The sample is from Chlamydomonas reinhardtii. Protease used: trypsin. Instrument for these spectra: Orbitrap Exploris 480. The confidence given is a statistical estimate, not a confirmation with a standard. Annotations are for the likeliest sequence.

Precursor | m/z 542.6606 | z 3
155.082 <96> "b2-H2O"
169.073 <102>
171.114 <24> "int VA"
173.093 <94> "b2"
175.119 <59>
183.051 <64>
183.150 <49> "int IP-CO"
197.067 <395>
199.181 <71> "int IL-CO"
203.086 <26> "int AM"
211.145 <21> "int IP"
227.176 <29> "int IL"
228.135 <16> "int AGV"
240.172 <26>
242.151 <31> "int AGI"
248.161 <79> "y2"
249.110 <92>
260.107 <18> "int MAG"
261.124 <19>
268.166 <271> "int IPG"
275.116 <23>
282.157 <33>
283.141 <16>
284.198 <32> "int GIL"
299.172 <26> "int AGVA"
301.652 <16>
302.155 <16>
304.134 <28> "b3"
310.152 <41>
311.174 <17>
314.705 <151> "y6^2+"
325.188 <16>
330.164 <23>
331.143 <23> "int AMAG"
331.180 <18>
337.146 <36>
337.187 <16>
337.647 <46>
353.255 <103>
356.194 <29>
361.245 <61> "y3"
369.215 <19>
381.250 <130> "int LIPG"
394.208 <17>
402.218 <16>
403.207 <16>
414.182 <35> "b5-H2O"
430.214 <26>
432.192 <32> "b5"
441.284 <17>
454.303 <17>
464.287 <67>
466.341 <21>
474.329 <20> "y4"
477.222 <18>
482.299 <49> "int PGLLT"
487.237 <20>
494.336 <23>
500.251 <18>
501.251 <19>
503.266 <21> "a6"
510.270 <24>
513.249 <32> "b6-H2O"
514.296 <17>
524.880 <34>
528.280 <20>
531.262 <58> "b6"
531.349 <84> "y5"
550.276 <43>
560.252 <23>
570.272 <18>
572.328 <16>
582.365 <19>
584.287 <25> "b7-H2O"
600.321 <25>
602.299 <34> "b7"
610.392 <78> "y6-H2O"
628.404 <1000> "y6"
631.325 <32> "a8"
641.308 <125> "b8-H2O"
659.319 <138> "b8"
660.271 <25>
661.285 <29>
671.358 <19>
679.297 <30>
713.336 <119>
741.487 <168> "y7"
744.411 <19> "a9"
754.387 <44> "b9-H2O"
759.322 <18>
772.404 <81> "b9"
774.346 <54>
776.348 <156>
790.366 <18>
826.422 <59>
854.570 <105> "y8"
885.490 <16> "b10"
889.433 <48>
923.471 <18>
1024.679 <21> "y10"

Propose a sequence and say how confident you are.
* TAMAGVAGILIPGLLTK: 99%

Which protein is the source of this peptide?
Chlorophyll a-b binding protein, chloroplastic (LhcI-4, Q75VY7), residues 79 to 95.

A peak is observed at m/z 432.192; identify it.
m/z 432.192: b5, the first 5 residues (TAMAG), charge 1+.

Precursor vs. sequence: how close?
theoretical_mz=542.6601; error=+0.8 ppm.

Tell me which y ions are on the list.
y2, y3, y4, y5, y6, y7, y8 and y10.